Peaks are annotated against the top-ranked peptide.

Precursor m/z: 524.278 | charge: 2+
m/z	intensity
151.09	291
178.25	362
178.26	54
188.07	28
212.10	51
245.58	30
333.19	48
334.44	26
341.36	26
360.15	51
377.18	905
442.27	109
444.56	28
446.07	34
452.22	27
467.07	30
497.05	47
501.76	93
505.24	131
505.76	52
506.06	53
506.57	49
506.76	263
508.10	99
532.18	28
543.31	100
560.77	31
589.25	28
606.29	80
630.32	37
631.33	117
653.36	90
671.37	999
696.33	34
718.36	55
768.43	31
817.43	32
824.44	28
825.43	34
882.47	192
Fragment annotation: 671.37 -> b6, 377.18 -> y3, 882.47 -> b8, 505.24 -> y4, 442.27 -> b4, 543.31 -> b5, 653.36 -> b6-H2O, 606.29 -> y5, 212.10 -> internal-PN, 360.15 -> y3-NH3, 768.43 -> b7, 589.25 -> y5-NH3
Candidate sequences:
1. KAIETQPNF 99%
PTMs: none; Calculated mass: 1046.5397 Da; Intensity explained: 58%; Bond coverage: 5 of 8; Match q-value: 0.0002; Taxon: Homo sapiens; Precursor neutral mass: 1046.541 Da; Residues the ladder does not order: K1-E4

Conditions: Species of origin: Homo sapiens. Immunopeptidome study searching for HLA class I ligands derived from upstream open reading frames (uORFs) in malignant and benign tissues to find tumor-associated antigens. This deposit holds only benign CD34-enriched hematopoietic progenitor cells from five donors, each measured in 3 to 5 technical replicate injections. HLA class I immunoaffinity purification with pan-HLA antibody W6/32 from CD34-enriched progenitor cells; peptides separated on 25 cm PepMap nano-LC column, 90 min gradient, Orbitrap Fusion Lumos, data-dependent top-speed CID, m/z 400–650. Conditions of this sample: material: CD34-enriched hematopoietic progenitor cells from mobilized blood; clinical group: benign (no hematological malignancy); extract: HLA class I peptides (W6/32 immunoaffinity); method: nano-LC-MS/MS, Orbitrap Fusion Lumos, CID, positive. No protease step here; the peptides were measured undigested. The peptide ions were fragmented by CID.